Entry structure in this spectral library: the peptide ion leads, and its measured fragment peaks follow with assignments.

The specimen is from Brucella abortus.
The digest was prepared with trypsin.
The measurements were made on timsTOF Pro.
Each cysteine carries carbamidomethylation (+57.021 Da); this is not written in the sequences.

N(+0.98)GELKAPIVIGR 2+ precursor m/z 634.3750
#1 290.16:1
#2 300.16:1 <internal-GEL>
#3 302.10:1 <b3>
#4 303.11:1
#5 332.18:1
#6 360.14:1
#7 375.23:1
#8 401.25:1
#9 415.18:4 <b4>
#10 419.28:1
#11 427.27:2 <y4-NH3>
#12 444.29:3 <y4>
#13 460.25:1
#14 468.24:2
#15 468.25:1
#16 475.25:1
#17 475.32:1 <y9-NH3++>
#18 487.29:1
#19 492.80:1
#20 496.74:2
#21 503.29:2
#22 516.31:3
#23 534.76:1
#24 539.34:1 <y10-H2O++>
#25 543.28:2 <b5>
#26 549.35:1
#27 569.29:1
#28 576.67:1
#29 576.86:4 <y11++>
#30 596.30:1 <b6-H2O>
#31 614.29:1
#32 614.31:2 <b6>
#33 625.87:1
#34 626.88:2
#35 636.32:3
#36 654.43:24 <y6>
#37 674.38:1
#38 725.46:16 <y7>
#39 799.45:3
#40 799.47:3
#41 800.47:3
#42 820.44:3
#43 823.46:2
#44 824.44:1 <b8>
#45 853.56:5 <y8>
#46 923.53:1 <b9>
#47 966.64:2 <y9>
#48 1094.63:2
#49 1266.73:100
Certainty: 98%

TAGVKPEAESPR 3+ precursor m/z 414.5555
#1 230.12:2
#2 254.15:2
#3 270.14:1
#4 273.65:4
#5 300.19:2
#6 310.15:2
#7 329.14:2
#8 337.18:3
#9 342.09:2
#10 342.18:2 <y3-NH3>
#11 355.13:2
#12 359.20:11 <y3>
#13 359.22:2
#14 360.69:3
#15 379.22:2
#16 384.19:2 <y7-H2O++>
#17 411.23:2
#18 417.16:2 <internal-EAES>
#19 427.19:2
#20 433.67:2
#21 440.25:3 <b5-NH3>
#22 448.73:2 <y8-NH3++>
#23 453.21:2
#24 457.25:4 <y8++>
#25 457.75:6
#26 461.18:2
#27 468.25:2
#28 488.24:4 <y4>
#29 489.76:3
#30 492.77:2
#31 505.30:2
#32 512.27:2
#33 514.23:2
#34 520.22:2
#35 527.30:2
#36 529.19:1
#37 541.28:3 <y5-H2O>
#38 541.32:1
#39 546.29:2
#40 559.29:24 <y5>
#41 569.27:2
#42 574.29:2
#43 594.26:2
#44 617.33:3
#45 636.27:2
#46 670.27:2
#47 688.32:12 <y6>
#48 689.35:1
#49 716.40:2
#50 725.33:4
#51 735.31:1
#52 743.34:1
#53 749.36:1
#54 755.37:4
#55 756.39:3
#56 767.37:1 <y7-H2O>
#57 768.36:14 <y7-NH3>
#58 785.38:100 <y7>
#59 785.41:2
#60 786.37:17
#61 786.41:6
#62 816.41:2
#63 913.48:9 <y8>
#64 923.46:2
Certainty: 99%

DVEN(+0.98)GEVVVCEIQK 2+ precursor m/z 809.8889
#1 214.16:8
#2 258.14:5 <y2-NH3>
#3 326.17:9
#4 326.17:7
#5 343.19:5
#6 343.20:6
#7 344.14:12 <b3>
#8 409.21:9
#9 413.13:11
#10 416.29:11
#11 460.18:5
#12 482.73:5
#13 500.24:6
#14 512.20:6
#15 516.19:6 <b5>
#16 517.30:5 <y4>
#17 525.23:5
#18 530.21:14
#19 559.27:9
#20 585.28:5
#21 602.38:11
#22 612.31:7
#23 613.29:18
#24 627.23:11 <b6-H2O>
#25 629.28:11
#26 629.32:6 <y11-H2O++>
#27 630.32:6
#28 639.83:6
#29 643.25:13
#30 645.24:14 <b6>
#31 673.43:12
#32 677.32:34 <y5>
#33 702.24:6
#34 704.28:6
#35 707.39:5
#36 716.32:7
#37 745.31:11
#38 745.39:5
#39 752.39:8 <y13++>
#40 776.40:43 <y6>
#41 801.38:5 <precursor-NH3++>
#42 802.47:6
#43 843.37:6 <b8>
#44 843.38:10
#45 875.47:36 <y7>
#46 905.49:6
#47 942.45:10 <b9>
#48 964.45:7
#49 974.53:19 <y8>
#50 988.53:18
#51 990.52:8
#52 1059.58:5
#53 1103.58:10 <y9>
#54 1160.61:8 <y10>
#55 1173.59:14
#56 1275.63:21 <y11>
#57 1277.64:8
#58 1377.70:10
#59 1378.70:11
#60 1404.67:56 <y12>
#61 1582.82:11
#62 1599.82:100
#63 1617.78:23
#64 1617.84:74
Certainty: 99%